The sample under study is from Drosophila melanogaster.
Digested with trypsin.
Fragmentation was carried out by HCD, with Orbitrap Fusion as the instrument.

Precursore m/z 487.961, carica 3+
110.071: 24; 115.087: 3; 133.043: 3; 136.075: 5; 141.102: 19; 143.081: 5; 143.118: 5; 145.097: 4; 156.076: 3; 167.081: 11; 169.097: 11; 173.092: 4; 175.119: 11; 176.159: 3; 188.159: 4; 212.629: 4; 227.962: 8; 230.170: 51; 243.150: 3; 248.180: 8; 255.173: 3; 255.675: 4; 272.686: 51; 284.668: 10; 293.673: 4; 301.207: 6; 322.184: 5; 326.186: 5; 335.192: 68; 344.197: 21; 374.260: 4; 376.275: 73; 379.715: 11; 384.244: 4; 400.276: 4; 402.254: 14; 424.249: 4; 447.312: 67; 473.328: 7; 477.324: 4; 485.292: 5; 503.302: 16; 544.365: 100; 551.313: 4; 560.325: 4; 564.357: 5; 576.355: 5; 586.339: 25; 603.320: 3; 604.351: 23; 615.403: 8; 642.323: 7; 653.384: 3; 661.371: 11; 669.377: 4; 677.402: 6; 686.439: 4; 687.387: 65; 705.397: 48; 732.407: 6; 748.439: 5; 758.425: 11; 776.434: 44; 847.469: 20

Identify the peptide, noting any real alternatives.
- [+229.1629]-NLETQLSAK[+229.1629] - highly likely, 95%

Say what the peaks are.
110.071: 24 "n/a"; 115.087: 3 "n/a"; 133.043: 3 "n/a"; 136.075: 5 "n/a"; 141.102: 19 "n/a"; 143.081: 5 "n/a"; 143.118: 5 "n/a"; 145.097: 4 "n/a"; 156.076: 3 "n/a"; 167.081: 11 "n/a"; 169.097: 11 "n/a"; 173.092: 4 "n/a"; 175.119: 11 "n/a"; 176.159: 3 "n/a"; 188.159: 4 "n/a"; 212.629: 4 "n/a"; 227.962: 8 "n/a"; 230.170: 51 "tag ion"; 243.150: 3 "n/a"; 248.180: 8 "n/a"; 255.173: 3 "n/a"; 255.675: 4 "n/a"; 272.686: 51 "n/a"; 284.668: 10 "n/a"; 293.673: 4 "n/a"; 301.207: 6 "n/a"; 322.184: 5 "n/a"; 326.186: 5 "n/a"; 335.192: 68 "n/a"; 344.197: 21 "n/a"; 374.260: 4 "n/a"; 376.275: 73 "y1"; 379.715: 11 "n/a"; 384.244: 4 "n/a"; 400.276: 4 "n/a"; 402.254: 14 "n/a"; 424.249: 4 "n/a"; 447.312: 67 "y2"; 473.328: 7 "n/a"; 477.324: 4 "n/a"; 485.292: 5 "n/a"; 503.302: 16 "n/a"; 544.365: 100 "n/a"; 551.313: 4 "n/a"; 560.325: 4 "n/a"; 564.357: 5 "n/a"; 576.355: 5 "n/a"; 586.339: 25 "b3"; 603.320: 3 "n/a"; 604.351: 23 "n/a"; 615.403: 8 "n/a"; 642.323: 7 "n/a"; 653.384: 3 "n/a"; 661.371: 11 "n/a"; 669.377: 4 "b4-H2O"; 677.402: 6 "n/a"; 686.439: 4 "n/a"; 687.387: 65 "b4"; 705.397: 48 "n/a"; 732.407: 6 "n/a"; 748.439: 5 "n/a"; 758.425: 11 "n/a"; 776.434: 44 "n/a"; 847.469: 20 "n/a"